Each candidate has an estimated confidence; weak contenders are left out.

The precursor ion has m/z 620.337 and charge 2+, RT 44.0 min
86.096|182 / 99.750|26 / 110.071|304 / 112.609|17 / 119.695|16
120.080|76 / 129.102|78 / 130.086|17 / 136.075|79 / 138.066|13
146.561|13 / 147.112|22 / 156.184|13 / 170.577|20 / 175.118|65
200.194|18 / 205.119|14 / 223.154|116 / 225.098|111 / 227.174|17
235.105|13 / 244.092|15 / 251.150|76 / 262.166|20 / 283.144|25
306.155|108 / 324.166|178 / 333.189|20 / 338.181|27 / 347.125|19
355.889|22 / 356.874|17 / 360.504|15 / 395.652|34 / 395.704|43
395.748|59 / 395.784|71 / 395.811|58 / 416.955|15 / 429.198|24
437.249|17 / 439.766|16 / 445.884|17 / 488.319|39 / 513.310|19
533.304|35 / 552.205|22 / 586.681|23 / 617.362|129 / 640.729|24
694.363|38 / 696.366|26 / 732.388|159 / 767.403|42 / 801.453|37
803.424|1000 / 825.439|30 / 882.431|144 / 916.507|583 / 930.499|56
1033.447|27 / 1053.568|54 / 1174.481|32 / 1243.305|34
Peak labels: 175.118 -> y1; 488.319 -> y4; 617.362 -> y5; 732.388 -> y6; 803.424 -> y7; 916.507 -> y8; 1053.568 -> y9; 324.166 -> b3; 437.249 -> b4; 306.155 -> b3-H2O; 223.154 -> int HI-CO; 225.098 -> int SH; 227.174 -> int LL; 251.150 -> int HI; 338.181 -> int SHI; 429.198 -> int IADE; 86.096 -> L/I immonium; 110.071 -> H immonium
Proposed peptide: VSHIADELLSR (prob. 99%)
Mods: none; Share of listed intensity explained: 68%; Protein: Putative nascent polypeptide associated complex alpha subunit (Nac alpha) (G4VGM8); Residues: 40-50; Protein's organism: Schistosoma mansoni; Precursor neutral mass: 1238.659 Da

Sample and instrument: Derived from Schistosoma mansoni. Recorded for this sample: material: esophageal fragment of adult worm; time: adult, 45 days after mouse infection. Protease used: trypsin. Spectra were acquired on Q Exactive HF.